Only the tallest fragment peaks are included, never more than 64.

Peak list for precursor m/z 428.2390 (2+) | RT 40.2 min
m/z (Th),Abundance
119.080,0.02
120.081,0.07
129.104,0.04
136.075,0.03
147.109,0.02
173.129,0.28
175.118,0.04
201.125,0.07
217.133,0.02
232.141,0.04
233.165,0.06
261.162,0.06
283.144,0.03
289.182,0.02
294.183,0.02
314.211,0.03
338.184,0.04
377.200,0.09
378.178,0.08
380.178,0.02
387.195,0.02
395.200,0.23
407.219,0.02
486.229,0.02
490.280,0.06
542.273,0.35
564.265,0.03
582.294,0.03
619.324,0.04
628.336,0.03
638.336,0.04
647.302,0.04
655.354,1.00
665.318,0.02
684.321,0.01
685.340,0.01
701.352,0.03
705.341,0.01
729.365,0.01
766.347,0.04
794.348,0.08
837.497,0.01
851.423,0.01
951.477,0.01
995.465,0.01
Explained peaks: 175.118 (y1), 232.141 (y2), 395.200 (y3), 542.273 (y4), 655.354 (y5), 201.125 (b2), 314.211 (b3), 378.178 (y3-NH3), 638.336 (y5-NH3), 173.129 (a2), 233.165 (int. LF-CO), 261.162 (int. LF), 120.081 (immonium F), 136.075 (immonium Y)
ID: SILFYGR
Estimated probability: 99%
Modified residues: none
Elemental formula: C41H62N10O10
Monoisotopic mass: 854.4650 Da
Mass error: -1.9 ppm
Cleavages seen: 5 of 6
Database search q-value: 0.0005
Stretches of unproven order: S1-I2

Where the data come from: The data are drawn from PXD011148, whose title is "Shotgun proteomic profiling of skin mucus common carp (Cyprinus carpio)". Sample species: Cyprinus carpio. The study examines how common carp skin mucus proteins change after exposure to the ciliate parasite Ichthyophthirius multifiliis. Fish were exposed by cohabitation with naturally infected gourami, and their skin mucus was sampled at 1 and 9 days post-exposure, alongside non-exposed controls (3 fish per group). Sample conditions: material: skin mucus; treatment: Ichthyophthirius multifiliis exposure by cohabitation; time: 1 day post-exposure; group: exposed 1 day. Proteins were proteolysed with trypsin. Instrument for these spectra: TripleTOF 5600.